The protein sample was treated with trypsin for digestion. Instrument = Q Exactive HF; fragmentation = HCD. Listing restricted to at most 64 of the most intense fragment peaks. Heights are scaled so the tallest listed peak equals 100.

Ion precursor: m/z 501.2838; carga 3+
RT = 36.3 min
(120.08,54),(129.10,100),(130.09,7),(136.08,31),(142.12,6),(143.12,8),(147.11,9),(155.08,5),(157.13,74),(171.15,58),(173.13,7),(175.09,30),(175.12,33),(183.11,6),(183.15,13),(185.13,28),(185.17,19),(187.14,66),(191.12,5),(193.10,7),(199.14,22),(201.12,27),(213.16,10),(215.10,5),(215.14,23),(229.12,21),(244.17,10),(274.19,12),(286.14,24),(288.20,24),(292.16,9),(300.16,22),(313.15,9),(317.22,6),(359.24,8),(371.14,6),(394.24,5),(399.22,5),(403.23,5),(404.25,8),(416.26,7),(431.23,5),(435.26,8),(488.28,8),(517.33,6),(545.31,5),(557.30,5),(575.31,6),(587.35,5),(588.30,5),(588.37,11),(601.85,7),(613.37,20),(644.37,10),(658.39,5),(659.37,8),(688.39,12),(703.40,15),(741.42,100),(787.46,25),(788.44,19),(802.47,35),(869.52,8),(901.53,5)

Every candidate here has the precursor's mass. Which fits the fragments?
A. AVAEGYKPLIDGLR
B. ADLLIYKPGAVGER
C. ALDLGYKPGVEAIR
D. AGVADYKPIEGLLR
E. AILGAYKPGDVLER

C, namely ALDLGYKPGVEAIR.

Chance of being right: 0.99
Interpreted peaks:
136.08: immonium Y
157.13: a2
175.12: y1
185.13: b2
286.14: internal DLG
288.20: y2
300.16: b3
359.24: y3
399.22: internal LDLG
435.26: y8(2+)
488.28: y4
545.31: y10(2+)
587.35: y5
601.85: y11(2+)
644.37: y6
659.37: y12(2+)
741.42: y7
869.52: y8